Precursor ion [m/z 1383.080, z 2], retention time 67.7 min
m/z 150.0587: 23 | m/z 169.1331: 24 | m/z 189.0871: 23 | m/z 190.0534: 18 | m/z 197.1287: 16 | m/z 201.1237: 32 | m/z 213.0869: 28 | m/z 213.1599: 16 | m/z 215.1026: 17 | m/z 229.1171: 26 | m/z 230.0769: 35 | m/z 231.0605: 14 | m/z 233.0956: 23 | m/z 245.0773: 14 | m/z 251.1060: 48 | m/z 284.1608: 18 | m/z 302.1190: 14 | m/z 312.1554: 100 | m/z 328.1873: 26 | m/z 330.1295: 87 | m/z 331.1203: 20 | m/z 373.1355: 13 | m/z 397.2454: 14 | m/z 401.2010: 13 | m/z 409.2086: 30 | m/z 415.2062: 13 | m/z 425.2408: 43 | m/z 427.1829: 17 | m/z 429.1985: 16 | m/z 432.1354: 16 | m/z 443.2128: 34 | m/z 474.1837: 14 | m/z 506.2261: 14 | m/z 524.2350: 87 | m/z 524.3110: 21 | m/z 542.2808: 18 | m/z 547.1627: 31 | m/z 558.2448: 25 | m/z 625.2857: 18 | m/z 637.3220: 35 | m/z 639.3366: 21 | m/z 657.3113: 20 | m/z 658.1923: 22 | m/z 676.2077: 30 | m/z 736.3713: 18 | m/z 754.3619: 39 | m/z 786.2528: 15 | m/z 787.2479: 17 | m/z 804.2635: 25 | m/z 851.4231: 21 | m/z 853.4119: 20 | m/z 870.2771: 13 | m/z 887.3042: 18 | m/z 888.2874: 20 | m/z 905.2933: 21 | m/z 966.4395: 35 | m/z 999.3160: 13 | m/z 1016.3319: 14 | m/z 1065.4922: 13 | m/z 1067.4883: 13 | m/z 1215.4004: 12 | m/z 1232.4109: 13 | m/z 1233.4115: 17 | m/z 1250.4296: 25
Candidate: NDSDDEQTEDTPDPVDIVDDVLSTM
Estimated probability: 0.90
Theoretical neutral mass: 2764.1393 Da | Share of listed intensity explained: 58% | Cleavages seen: 8 of 24 | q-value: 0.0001 | Cleavage: one end was not made by the enzyme
Ions assigned: 150.0587 y1; 230.0769 b2; 233.0956 y2-H2O; 251.1060 y2; 312.1554 internal DPV; 328.1873 internal VDI; 330.1295 internal VDD; 373.1355 internal DEQ; 409.2086 internal PDPV; 425.2408 internal PVDI; 427.1829 internal DPVD; 429.1985 internal VDDV; 432.1354 b4; 443.2128 internal DIVD; 474.1837 internal DEQT; 524.2350 internal PDPVD; 524.3110 internal PVDIV; 547.1627 b5; 637.3220 internal PDPVDI; 639.3366 internal PVDIVD; 658.1923 b6-H2O; 676.2077 b6; 786.2528 b7-H2O; 804.2635 b7; 887.3042 b8-H2O; 888.2874 b8-NH3; 1232.4109 b11-H2O; 1233.4115 b11-NH3; 1250.4296 b11

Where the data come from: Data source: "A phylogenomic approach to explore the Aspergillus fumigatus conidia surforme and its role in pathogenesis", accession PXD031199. enzyme=trypsin. Spectrometer: Q Exactive HF.